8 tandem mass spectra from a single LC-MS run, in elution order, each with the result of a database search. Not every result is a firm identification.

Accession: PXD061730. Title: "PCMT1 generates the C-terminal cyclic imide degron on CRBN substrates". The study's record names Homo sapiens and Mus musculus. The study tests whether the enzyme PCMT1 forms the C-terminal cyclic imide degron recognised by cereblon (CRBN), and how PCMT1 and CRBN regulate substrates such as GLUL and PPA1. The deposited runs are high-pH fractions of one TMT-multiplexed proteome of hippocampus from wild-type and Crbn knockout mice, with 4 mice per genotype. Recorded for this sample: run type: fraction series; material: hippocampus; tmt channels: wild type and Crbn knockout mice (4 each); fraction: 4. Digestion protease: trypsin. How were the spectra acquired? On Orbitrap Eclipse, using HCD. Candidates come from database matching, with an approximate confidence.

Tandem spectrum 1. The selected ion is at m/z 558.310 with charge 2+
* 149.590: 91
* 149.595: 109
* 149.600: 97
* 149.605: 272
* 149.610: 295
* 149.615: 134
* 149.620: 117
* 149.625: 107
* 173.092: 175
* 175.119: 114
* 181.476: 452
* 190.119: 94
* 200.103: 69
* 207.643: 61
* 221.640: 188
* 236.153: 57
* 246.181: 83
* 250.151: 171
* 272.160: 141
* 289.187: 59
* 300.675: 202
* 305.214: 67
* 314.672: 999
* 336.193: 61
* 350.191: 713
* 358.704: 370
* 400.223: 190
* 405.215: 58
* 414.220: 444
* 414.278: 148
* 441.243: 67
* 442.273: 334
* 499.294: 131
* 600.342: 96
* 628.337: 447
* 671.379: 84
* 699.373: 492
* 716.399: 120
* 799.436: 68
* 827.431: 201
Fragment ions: no ion series assigned
Interpretation: no confident match

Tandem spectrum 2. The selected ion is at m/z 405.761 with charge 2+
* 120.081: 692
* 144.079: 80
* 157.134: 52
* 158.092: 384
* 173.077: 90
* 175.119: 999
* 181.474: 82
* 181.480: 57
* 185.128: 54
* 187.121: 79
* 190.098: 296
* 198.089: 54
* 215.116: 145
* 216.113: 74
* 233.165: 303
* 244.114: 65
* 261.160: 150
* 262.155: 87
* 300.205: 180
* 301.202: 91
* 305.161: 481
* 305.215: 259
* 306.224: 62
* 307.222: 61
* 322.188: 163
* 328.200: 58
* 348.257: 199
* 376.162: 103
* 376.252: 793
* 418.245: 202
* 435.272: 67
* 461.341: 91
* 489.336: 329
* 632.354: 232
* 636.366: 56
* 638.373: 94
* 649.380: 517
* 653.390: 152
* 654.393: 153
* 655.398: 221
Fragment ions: no ion series assigned
Interpretation: unidentified

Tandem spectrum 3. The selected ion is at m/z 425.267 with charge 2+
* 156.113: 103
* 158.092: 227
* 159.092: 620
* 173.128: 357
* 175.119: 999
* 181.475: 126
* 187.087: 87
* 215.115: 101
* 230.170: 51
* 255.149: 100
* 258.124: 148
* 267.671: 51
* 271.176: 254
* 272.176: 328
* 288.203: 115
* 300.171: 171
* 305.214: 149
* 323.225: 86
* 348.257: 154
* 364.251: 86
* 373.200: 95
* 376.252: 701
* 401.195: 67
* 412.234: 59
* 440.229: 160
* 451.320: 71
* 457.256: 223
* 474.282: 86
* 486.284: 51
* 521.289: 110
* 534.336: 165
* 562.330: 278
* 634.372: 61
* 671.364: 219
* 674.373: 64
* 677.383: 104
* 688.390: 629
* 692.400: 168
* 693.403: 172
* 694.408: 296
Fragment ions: no ion series assigned
Interpretation: not identified

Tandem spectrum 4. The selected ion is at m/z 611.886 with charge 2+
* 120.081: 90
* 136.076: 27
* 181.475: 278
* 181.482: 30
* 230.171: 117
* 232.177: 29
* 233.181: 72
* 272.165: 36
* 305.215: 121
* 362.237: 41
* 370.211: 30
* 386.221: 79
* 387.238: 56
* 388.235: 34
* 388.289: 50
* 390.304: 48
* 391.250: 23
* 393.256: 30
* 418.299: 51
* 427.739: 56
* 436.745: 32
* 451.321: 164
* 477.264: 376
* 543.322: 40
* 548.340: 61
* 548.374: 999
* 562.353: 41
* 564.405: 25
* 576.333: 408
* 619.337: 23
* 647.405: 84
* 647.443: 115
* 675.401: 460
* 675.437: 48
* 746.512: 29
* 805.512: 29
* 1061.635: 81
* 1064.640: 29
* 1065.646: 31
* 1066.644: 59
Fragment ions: no ion series assigned
Interpretation: unknown

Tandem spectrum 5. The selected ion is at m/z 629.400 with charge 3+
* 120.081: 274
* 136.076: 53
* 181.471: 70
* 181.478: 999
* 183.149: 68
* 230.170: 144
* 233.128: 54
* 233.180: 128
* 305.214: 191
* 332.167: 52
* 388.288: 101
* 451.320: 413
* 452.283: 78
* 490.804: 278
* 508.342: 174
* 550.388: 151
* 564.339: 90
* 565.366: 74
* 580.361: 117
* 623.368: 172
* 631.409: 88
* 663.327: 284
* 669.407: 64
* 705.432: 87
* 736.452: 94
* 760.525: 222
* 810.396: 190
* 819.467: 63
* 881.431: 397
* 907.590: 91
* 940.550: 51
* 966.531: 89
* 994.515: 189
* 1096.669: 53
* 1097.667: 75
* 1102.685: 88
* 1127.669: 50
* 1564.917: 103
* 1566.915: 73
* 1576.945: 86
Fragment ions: no ion series assigned
Interpretation: no confident match

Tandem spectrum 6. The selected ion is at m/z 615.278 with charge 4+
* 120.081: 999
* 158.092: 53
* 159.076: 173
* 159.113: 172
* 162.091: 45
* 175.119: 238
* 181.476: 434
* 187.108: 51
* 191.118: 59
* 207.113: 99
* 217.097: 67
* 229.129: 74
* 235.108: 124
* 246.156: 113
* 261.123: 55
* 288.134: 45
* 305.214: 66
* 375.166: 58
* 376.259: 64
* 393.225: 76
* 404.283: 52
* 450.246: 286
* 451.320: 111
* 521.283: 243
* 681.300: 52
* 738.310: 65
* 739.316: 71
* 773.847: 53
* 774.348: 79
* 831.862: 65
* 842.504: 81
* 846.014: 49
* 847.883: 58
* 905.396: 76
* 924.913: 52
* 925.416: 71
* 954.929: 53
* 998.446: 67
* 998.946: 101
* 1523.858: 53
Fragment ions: no ion series assigned
Interpretation: no peptide assigned

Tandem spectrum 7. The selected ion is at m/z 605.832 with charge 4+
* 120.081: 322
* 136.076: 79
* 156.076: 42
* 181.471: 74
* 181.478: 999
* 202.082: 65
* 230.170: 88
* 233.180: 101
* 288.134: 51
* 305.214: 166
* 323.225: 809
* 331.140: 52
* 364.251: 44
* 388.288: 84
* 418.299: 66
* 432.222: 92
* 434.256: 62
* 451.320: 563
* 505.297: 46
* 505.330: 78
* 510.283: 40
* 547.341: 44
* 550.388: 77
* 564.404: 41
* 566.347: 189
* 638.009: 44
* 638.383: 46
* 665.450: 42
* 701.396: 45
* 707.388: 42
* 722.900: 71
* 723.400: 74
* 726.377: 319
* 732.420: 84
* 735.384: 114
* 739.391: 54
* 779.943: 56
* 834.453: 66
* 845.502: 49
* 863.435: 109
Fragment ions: no ion series assigned
Interpretation: no confident match

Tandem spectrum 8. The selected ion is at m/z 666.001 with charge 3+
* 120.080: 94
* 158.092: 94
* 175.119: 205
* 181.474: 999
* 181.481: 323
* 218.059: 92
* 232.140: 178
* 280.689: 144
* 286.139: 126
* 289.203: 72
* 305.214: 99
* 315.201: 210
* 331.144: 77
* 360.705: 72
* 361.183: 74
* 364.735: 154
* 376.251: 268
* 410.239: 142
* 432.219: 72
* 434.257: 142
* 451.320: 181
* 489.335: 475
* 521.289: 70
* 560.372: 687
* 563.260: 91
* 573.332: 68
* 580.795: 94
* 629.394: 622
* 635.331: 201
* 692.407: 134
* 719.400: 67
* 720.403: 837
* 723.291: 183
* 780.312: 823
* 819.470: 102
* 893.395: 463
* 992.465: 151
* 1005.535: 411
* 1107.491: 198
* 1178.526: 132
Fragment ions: no ion series assigned
Interpretation: no confident match